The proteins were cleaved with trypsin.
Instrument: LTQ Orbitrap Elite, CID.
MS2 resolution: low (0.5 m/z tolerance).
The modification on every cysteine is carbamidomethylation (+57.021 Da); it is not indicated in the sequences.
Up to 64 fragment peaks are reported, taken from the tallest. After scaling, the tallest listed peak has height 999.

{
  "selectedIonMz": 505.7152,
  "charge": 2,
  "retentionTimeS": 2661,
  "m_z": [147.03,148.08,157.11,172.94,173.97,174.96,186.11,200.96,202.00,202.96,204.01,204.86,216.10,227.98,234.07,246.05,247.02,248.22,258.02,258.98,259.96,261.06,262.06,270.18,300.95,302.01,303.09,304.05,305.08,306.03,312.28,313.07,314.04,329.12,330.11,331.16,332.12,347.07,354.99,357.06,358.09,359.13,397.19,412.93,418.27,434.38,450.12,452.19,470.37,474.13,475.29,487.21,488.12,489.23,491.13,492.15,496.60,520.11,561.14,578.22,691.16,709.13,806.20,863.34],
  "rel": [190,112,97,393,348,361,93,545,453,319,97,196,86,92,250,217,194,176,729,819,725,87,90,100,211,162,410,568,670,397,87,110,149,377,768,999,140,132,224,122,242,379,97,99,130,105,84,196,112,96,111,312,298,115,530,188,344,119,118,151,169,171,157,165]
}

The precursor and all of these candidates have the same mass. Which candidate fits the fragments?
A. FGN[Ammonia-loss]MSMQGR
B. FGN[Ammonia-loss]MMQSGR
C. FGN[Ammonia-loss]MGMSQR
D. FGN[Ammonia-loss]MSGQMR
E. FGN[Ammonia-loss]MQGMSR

Answer: D

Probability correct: 90%
Peak annotations:
  157.11 y1-18
  174.96 y1
  204.86 b2
  246.05 y4(2+)
  474.13 y4-17
  491.13 y4
  492.15 y4 isotope
  496.60 precursor-18(2+)
  520.11 b5
  561.14 y5-17
  578.22 y5
  691.16 y6-18
  709.13 y6
  806.20 y7
  863.34 y8